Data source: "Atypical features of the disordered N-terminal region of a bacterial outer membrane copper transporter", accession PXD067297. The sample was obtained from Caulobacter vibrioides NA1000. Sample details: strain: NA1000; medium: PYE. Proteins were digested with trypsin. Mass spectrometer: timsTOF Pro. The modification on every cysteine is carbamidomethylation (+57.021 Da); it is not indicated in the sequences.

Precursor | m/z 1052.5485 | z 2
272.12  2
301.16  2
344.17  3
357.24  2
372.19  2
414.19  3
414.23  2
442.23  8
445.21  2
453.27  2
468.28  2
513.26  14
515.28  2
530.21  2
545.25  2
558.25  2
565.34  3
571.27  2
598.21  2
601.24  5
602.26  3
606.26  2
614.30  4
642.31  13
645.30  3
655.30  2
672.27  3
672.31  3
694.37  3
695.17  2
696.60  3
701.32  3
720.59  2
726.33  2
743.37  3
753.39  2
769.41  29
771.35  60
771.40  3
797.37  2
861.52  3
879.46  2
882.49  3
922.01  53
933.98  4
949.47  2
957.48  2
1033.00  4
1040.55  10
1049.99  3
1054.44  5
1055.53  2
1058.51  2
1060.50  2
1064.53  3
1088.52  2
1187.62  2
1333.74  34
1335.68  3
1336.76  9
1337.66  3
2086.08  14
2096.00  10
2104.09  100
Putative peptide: AVAAEAEEPPVSALPGEELPK
ID confidence: 80%
Other possibilities: another sequence or form (prob. 20%)
Marked peaks: 769.41 is y7; 882.49 is y8; 1040.55 is y10; 1333.74 is y13; 442.23 is b5; 513.26 is b6; 642.31 is b7; 771.35 is b8; 1064.53 is b11; 1335.68 is b14; 468.28 is y4-H2O; 2104.09 is precursor; 565.34 is int(PPVSAL)